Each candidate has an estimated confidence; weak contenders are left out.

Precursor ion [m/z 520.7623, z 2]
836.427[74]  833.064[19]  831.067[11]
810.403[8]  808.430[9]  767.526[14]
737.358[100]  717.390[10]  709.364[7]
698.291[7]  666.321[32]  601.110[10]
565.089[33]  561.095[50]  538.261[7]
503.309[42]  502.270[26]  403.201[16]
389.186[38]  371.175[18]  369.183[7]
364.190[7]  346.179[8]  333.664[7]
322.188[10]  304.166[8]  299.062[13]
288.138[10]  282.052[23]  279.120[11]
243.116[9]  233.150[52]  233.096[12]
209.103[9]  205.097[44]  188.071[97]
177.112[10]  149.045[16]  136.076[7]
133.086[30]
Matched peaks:
* 205.097 = y1 +W
* 304.166 = y2 +V
* 209.103 = b2 +AH
* 322.188 = b3 +I
* 538.261 = b5 +SE
* 666.321 = b6 +Q
* 333.664 = b6++
* 737.358 = b7 +A
* 369.183 = b7++
* 836.427 = b8 +V
* 709.364 = a7
* 808.430 = a8
Match: AHISEQAVW
Estimated confidence: 99%
Modifications: none | Theoretical neutral mass: 1039.5087 Da | Mass error: +1.3 ppm | Matched intensity: 34% | Source protein: Importin subunit alpha-1 (KPNA2, P52292)

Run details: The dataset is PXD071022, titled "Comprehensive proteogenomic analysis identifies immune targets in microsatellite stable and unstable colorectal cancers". Organism(s): Homo sapiens. Conditions of this sample: material: primary tumor tissue (colon); clinical group: colorectal adenocarcinoma; extract: HLA class I peptides (W6/32 immunoprecipitation). Proteolytic digestion was not part of the sample preparation. MS instrument: Orbitrap Ascend.